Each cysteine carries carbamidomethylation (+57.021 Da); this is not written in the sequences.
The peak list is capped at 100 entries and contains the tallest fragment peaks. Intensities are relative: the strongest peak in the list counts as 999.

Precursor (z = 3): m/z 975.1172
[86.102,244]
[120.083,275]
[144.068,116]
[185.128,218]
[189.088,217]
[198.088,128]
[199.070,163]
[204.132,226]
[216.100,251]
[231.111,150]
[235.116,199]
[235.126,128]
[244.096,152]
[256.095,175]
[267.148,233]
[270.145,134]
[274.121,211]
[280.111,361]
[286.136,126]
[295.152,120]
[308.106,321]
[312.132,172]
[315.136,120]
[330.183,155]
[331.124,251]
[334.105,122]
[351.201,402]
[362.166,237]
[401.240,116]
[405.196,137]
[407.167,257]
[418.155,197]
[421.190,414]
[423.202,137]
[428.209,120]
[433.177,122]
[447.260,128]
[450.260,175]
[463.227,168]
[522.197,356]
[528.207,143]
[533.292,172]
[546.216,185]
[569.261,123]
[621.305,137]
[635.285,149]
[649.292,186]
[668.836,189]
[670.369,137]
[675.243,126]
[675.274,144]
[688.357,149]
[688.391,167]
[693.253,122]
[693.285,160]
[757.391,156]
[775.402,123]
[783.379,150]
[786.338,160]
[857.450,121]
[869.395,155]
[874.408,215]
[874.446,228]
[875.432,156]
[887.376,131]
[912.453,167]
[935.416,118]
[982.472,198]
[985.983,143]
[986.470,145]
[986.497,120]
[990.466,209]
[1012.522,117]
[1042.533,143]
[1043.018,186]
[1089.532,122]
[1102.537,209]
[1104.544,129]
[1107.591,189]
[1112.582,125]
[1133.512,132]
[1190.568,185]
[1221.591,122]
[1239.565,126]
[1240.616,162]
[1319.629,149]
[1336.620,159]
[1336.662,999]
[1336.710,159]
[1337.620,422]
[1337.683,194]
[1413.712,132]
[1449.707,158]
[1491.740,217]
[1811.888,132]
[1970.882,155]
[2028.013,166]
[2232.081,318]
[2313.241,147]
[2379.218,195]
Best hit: DTGGSQFFLCFVDLPHLDGEHTVFGK
Certainty: probable
Competing matches: nothing close
PTMs: only the fixed ones
Monoisotopic mass: 2922.3647 Da
Explained intensity: 33%
Bond coverage: 12 of 25
From protein: Peptidyl-prolyl cis-trans isomerase (ppiA, O25982)
Location: 110-135
Residues whose order the peaks leave open: D1-G4, C10-L14, P15-H16, L17-D18, G19-E20, H21-V23, G25-K26
Fragment annotation: 204.13 -> y2, 351.20 -> y3, 688.39 -> y6, 874.45 -> y8, 1102.54 -> y10, 1336.66 -> y12, 668.84 -> y12(2+), 985.98 -> y17(2+), 1042.53 -> y18(2+), 331.12 -> b4, 418.16 -> b5, 546.22 -> b6, 693.29 -> b7, 670.37 -> y6-18, 1221.59 -> y11-18, 1319.63 -> y12-17, 199.07 -> b2-18, 256.10 -> b3-18, 528.21 -> b6-18, 675.27 -> b7-18, 935.42 -> b9-18, 189.09 -> a2, 421.19 -> internal-FLC, 423.20 -> internal-QFF, 463.23 -> internal-DLPH, 649.29 -> internal-PHLDGE, 120.08 -> immonium F

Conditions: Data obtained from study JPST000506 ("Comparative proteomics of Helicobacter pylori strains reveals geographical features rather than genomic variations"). Sample conditions: organism: Helicobacter pylori. Digestion enzyme: trypsin.